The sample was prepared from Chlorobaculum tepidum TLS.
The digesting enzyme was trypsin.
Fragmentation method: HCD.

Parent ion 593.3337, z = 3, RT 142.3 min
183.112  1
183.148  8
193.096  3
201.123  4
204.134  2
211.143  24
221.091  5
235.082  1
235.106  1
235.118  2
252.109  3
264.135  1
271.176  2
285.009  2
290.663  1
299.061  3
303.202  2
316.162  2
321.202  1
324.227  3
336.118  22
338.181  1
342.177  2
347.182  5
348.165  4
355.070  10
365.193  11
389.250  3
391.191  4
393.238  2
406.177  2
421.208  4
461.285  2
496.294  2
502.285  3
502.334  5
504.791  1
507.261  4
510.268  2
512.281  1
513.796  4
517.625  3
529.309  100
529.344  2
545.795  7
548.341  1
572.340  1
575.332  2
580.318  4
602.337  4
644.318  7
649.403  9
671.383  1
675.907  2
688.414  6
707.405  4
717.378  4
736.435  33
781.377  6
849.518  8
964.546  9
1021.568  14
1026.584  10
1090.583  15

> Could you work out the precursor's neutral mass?
1776.979 Da, from (m/z − 1.00728) × 3.

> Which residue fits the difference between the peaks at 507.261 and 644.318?
The residue matching the gap of 137.057 is histidine (H), residue mass 137.059.

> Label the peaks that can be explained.
y2+	204.134
y3+	303.202
int(PLI)	324.227
b3-H2O+	347.182
b3-NH3+	348.165
b3+	365.193
y7++	391.191
b7++	393.238
int(HPLI)	461.285
y5+	507.261
y10-CH4SO++	513.796
y14+++	517.625
y10++	545.795
b5+	575.332
y6-CH4SO+	580.318
y11++	602.337
y6+	644.318
b6-NH3+	671.383
b6+	688.414
y13++	707.405
y7-CH4SO+	717.378
y7+	781.377
y10-CH4SO+	1026.584
y10+	1090.583

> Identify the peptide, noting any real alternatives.
LNHPLIPLVHHGM[+15.9949]VGK (high)